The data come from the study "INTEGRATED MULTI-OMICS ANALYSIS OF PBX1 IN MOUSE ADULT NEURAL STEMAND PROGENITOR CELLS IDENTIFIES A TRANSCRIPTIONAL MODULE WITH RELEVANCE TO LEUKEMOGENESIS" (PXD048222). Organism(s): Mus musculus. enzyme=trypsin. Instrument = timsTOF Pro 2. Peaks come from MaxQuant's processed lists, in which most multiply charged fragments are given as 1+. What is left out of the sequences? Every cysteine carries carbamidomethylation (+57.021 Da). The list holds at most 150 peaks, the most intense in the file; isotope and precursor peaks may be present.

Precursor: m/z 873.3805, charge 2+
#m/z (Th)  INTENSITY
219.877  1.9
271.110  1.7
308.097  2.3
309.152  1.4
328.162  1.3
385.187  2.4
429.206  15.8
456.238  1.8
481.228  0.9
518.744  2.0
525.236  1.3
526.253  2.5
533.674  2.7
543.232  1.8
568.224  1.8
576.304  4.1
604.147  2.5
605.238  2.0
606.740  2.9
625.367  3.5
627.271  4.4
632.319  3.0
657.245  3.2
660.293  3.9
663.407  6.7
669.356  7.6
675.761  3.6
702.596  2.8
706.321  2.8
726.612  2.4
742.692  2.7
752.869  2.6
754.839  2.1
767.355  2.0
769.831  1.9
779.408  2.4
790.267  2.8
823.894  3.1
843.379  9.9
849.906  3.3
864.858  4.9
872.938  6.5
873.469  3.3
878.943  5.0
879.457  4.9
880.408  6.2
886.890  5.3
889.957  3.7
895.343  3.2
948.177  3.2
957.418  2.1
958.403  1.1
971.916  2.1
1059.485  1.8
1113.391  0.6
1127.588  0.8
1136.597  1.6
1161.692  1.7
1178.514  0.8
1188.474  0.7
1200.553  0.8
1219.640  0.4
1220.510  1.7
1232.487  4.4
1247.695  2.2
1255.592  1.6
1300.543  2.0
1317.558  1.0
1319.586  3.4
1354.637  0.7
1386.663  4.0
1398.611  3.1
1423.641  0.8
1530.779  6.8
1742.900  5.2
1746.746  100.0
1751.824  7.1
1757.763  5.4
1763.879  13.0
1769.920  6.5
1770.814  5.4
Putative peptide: NNVTPDMMEEM[+15.9949]YKK [moderate]; else NNVTPDMM[+15.9949]EEMYKK [very low]; else NNVTPDM[+15.9949]MEEMYKK [very low]
From protein: Large ribosomal subunit protein uL18 (Rpl5, P47962); Protein's organism: Mus musculus; Neutral mass: 1744.746 Da
Fragment annotation for the leading candidate: 843.379: y6, 1220.510: y9, 1317.558: y10, 328.162: b3, 429.206: b4, 526.253: b5, 957.418: y7-NH3, 1300.543: y10-NH3, 864.858: parent-NH3++